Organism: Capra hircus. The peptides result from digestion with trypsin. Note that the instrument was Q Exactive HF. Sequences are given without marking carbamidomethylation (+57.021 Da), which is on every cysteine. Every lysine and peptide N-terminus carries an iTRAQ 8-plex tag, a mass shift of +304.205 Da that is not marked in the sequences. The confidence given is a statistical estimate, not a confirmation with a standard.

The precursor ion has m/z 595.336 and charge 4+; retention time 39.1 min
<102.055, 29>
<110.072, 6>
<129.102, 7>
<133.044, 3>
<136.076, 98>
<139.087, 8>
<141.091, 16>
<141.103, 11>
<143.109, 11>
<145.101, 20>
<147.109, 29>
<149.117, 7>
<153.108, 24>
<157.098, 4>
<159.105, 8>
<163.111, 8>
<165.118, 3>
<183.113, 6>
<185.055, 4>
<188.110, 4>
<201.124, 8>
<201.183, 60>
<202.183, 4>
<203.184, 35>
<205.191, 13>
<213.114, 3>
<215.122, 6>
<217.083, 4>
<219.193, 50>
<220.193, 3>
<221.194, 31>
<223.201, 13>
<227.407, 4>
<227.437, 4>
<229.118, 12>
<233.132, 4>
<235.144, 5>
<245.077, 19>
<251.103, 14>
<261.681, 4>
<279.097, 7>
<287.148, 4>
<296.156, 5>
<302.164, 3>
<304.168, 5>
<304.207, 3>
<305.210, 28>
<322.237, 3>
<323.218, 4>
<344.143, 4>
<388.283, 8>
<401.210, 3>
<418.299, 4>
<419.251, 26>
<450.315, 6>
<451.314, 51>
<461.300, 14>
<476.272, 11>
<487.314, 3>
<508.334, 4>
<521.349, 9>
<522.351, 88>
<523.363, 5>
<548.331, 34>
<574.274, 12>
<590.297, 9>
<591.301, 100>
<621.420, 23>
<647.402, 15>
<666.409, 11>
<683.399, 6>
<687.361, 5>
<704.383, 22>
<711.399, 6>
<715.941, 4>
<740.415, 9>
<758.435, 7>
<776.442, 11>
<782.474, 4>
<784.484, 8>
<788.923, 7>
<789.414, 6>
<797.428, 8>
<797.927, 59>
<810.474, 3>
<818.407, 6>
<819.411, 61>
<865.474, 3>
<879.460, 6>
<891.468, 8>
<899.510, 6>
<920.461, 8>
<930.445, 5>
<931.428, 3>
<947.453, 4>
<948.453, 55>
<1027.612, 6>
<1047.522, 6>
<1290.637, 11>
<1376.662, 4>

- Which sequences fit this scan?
  NGDLDEVKDYVAK
ID confidence: firm

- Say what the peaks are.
  - immonium E, 102.055
- immonium Y, 136.076
- int(DL-CO), 201.124
- int(DE-CO), 217.083
- int(DL), 229.118
- int(DE), 245.077
- int(DY-CO), 251.103
- y2++, 261.681
- int(DY), 279.097
- intact tag, 305.210
- int(DLD), 344.143
- b1, 419.251
- y1, 451.314
- b2, 476.272
- y2, 522.351
- int(KD), 548.331
- b3-NH3, 574.274
- b3, 591.301
- y3, 621.420
- int(VKD), 647.402
- y6++, 666.409
- b4-NH3, 687.361
- b4, 704.383
- int(KDY), 711.399
- y7++, 715.941
- b8++, 740.415
- int(DEVK), 776.442
- y4, 784.484
- b9-H2O++, 788.923
- b9-NH3++, 789.414
- b9++, 797.927
- b5, 819.411
- b10++, 879.460
- y5, 899.510
- a6, 920.461
- b6-H2O, 930.445
- b6-NH3, 931.428
- b6, 948.453
- b7, 1047.522

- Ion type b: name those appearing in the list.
  b1, b2, b3, b4, b5, b6, b7, b8, b9 and b10.